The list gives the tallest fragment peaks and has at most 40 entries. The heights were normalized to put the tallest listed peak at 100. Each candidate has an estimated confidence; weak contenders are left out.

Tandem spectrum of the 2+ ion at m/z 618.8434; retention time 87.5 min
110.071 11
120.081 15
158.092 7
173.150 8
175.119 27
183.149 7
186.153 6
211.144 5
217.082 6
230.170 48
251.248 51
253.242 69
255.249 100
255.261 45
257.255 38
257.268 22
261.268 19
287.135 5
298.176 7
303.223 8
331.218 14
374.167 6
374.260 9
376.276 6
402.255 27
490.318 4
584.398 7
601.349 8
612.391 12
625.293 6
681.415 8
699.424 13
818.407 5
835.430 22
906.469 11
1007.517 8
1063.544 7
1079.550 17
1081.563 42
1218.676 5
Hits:
1. [TMT6plex]-TAPISFSER | firm, 99%
Mods: a TMT 6/10/11-plex tag on the N-terminus
Molecular formula: C52[13C]4H90N13[15N]O17
Calculated mass: 1235.6713 Da
Mass error: +0.8 ppm
Matched intensity: 35%
Backbone bonds with an ion: 5 of 8
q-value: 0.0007
Termini: one end was not made by the enzyme
Residues the ladder does not order: P3-I4, F6-E8
Assignments: 120.081 -> F immonium | 158.092 -> y1-NH3 | 175.119 -> y1 | 230.170 -> whole tag | 287.135 -> y2-NH3 | 298.176 -> int. PIS | 303.223 -> a1 | 331.218 -> b1 | 374.167 -> y3-NH3 | 374.260 -> a2 | 402.255 -> b2 | 584.398 -> a4 | 612.391 -> b4 | 625.293 -> y5 | 681.415 -> b5-H2O | 699.424 -> b5 | 818.407 -> y7-NH3 | 835.430 -> y7 | 906.469 -> y8

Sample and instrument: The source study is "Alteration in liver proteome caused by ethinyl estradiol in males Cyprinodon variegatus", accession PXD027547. The biological material was derived from Cyprinodon variegatus. The sample: run type: fraction series; material: liver; sex: male; TMT mix: 5 ethinyl estradiol 100 ng/L pools and 5 solvent control (DMSO) pools; time: 7 days exposure. Digestion: trypsin. The instrument was LTQ Orbitrap Elite.